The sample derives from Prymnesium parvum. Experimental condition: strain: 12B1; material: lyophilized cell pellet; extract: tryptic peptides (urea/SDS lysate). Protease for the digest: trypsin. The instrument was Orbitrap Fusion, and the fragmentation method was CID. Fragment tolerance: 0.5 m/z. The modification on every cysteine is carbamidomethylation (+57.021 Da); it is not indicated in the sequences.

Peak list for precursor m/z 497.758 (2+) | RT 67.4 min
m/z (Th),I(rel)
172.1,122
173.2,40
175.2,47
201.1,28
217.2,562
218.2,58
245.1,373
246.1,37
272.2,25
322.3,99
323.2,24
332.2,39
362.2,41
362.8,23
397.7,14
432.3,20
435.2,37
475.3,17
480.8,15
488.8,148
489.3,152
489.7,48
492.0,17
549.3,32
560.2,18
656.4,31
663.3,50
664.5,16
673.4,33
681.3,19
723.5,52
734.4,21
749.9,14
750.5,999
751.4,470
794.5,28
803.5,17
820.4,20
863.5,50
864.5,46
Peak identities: 175.2 y1, 217.2 a2, 245.1 b2, 322.3 y2, 332.2 b3, 435.2 y3, 488.8 p-H2O(2+), 549.3 y4, 656.4 b6-NH3, 663.3 y5, 664.5 y5 iso1, 673.4 b6, 750.5 y6, 751.4 y6 iso1, 820.4 b7, 863.5 y7
Matches: {"MISNNLFR": 0.99}
Modifications: none; Chemical formula: C43H71N13O12S; Bond coverage: 7 of 7; Species: Prymnesium parvum; Stretches of unproven order: none